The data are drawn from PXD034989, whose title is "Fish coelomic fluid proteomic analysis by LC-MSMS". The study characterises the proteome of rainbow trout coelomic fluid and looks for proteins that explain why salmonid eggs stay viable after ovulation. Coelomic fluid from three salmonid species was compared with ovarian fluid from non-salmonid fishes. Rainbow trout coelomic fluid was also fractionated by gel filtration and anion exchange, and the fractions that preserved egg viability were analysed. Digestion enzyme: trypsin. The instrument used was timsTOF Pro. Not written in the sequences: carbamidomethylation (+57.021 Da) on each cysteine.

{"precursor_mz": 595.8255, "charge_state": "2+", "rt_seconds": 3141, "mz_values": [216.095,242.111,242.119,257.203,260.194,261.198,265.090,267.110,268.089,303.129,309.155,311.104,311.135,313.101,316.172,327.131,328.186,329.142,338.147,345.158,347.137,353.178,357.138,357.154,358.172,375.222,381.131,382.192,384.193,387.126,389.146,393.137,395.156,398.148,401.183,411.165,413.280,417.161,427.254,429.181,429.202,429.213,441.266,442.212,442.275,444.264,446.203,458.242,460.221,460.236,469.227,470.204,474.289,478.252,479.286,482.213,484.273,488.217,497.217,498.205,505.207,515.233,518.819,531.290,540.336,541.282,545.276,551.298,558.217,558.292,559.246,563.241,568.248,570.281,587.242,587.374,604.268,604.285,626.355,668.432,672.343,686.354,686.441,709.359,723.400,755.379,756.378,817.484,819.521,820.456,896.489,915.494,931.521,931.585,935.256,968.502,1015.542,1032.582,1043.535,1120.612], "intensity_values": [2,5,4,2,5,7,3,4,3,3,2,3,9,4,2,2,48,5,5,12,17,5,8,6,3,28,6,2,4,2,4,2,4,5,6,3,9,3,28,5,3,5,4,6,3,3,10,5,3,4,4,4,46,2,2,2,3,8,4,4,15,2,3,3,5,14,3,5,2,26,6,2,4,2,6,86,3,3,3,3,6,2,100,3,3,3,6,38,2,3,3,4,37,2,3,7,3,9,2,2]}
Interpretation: ASTNMVIVDIK
Certainty: uncertain, 50%
Alternative assignments: ASTNMVLVDIK (uncertain, 50%)
I/L variants: identical fragment masses.
Measured neutral mass: 1189.636 Da
Fragment assignments (top candidate): TN internal 216.095 | b3-H2O 242.111 | y2 260.194 | STN internal 303.129 | IVD internal 328.186 | NMV internal 345.158 | TNM internal 347.137 | b4-NH3 357.138 | y3 375.222 | VIVD internal 427.254 | IVDI internal 441.266 | TNMV internal 446.203 | NMVI internal 458.242 | y4 474.289 | b5 505.207 | y10-H2O++ 551.298 | b6-NH3 587.242 | y5 587.374 | b6 604.268 | y6-H2O 668.432 | y6 686.441 | y7 817.484 | y8 931.521 | y9-NH3 1015.542 | y9 1032.582